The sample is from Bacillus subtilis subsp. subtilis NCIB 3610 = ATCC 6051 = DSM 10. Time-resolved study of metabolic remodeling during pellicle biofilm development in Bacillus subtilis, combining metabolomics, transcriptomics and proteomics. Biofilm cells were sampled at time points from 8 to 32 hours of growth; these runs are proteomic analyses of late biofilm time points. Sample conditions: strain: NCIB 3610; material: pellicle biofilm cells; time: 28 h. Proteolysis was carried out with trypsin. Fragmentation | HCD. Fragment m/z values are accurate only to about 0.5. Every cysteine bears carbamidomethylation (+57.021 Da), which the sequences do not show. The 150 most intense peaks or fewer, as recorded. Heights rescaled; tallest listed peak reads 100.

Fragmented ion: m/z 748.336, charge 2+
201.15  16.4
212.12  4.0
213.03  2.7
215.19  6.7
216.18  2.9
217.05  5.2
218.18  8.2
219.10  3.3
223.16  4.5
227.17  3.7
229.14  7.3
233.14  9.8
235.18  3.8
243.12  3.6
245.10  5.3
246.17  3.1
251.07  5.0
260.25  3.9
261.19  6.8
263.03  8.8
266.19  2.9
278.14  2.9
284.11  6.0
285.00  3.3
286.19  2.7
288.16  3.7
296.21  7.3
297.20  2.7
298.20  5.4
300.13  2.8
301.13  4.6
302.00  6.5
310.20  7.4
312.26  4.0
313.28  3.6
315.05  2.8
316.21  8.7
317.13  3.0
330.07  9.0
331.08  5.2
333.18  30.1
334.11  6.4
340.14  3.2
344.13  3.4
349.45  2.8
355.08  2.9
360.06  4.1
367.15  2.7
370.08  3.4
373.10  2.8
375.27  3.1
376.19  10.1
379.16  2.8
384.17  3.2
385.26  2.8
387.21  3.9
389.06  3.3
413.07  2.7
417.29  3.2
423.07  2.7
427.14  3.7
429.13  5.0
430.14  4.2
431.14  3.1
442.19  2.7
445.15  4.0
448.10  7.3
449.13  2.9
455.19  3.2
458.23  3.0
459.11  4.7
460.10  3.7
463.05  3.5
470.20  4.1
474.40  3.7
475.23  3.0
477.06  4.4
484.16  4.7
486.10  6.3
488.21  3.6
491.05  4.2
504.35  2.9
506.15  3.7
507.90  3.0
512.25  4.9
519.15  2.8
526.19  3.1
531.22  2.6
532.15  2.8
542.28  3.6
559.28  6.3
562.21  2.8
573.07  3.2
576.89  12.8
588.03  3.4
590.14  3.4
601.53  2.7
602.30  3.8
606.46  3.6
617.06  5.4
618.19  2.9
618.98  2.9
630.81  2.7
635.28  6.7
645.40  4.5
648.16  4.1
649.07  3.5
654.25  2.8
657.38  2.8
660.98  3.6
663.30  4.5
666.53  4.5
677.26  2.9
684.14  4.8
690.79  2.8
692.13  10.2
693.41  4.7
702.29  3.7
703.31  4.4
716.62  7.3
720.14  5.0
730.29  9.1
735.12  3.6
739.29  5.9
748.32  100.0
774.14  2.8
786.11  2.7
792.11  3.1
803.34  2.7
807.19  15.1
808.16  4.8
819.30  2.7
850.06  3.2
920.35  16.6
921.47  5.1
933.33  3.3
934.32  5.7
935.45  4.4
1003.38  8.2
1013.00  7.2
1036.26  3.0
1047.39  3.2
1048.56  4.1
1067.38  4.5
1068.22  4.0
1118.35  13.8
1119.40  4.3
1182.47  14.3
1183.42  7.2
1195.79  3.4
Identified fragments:
201.15	b(2)+
296.21	b(3)-H2O+
333.18	y(2)+
429.13	b(4)+
448.10	y(3)+
449.13	y(3)+ 13C
576.89	y(4)+
692.13	y(5)+
739.29	p-H2O++
807.19	y(6)+
808.16	y(6)+ 13C
920.35	y(7)+
921.47	y(7)+ 13C
1067.38	y(8)+
1182.47	y(9)+
1183.42	y(9)+ 13C
Leading candidate: VTLDM[Oxidation]LDDEDWK
Assignment confidence: 0.99
Modifications: oxidation on M5 | Bond coverage: 9 of 11 | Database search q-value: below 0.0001 | Source protein: Uncharacterized protein YpgR (ypgR, P54169) | Position in protein: 210-221 | Protein's organism: Bacillus subtilis | Measured neutral mass: 1494.657 Da | Order not shown by the fragments: V1-T2, W11-K12